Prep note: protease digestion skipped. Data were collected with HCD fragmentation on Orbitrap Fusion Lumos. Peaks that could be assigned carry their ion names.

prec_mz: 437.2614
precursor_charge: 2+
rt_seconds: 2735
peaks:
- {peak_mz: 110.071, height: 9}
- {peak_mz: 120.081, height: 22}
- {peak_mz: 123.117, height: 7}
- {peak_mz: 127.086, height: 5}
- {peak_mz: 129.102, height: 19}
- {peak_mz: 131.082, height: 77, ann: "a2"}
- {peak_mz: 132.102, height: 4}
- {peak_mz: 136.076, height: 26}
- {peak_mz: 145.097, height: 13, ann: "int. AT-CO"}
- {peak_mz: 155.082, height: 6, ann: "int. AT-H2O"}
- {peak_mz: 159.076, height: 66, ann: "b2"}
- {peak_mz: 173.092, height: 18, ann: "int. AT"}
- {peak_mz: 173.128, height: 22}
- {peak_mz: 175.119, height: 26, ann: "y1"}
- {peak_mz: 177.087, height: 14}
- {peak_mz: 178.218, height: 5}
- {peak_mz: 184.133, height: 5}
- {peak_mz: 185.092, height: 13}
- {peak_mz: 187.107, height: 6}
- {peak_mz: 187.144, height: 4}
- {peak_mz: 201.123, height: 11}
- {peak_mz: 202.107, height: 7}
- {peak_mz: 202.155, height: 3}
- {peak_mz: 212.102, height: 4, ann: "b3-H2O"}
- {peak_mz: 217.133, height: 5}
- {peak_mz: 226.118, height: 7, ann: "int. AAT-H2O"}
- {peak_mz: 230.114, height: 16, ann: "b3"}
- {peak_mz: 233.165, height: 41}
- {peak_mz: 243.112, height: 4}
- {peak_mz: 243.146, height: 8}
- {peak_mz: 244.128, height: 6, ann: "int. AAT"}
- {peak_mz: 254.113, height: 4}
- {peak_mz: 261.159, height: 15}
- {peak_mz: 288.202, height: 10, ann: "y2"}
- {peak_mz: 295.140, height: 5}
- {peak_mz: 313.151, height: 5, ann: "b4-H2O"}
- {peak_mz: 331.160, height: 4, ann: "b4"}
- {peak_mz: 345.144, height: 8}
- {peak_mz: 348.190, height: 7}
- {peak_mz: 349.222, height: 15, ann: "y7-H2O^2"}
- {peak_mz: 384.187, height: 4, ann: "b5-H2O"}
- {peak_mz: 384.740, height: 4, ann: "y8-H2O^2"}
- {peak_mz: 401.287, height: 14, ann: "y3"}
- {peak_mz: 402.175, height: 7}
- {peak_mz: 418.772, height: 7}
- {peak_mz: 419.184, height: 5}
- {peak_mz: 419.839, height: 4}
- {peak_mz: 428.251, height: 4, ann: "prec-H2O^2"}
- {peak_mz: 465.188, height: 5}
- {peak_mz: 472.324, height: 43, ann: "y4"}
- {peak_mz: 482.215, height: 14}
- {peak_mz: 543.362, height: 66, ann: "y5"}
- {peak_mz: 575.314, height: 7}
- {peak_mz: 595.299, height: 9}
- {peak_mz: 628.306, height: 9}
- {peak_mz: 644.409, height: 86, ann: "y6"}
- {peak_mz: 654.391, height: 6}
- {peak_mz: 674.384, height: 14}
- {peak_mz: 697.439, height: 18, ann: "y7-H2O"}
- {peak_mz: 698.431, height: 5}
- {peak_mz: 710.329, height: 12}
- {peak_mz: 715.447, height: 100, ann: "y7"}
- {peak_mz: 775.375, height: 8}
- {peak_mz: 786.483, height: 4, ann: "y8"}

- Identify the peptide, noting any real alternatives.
  SAATAALLR
Conf.: almost certain

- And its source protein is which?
  Membrane progestin receptor beta (PAQR8, Q8TEZ7), residues 334 to 342.

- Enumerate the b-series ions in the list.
  b2, b3 and b4.

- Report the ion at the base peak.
  m/z 715.447 is due to y7, that is, the last 7 residues (ATAALLR), charge 1+.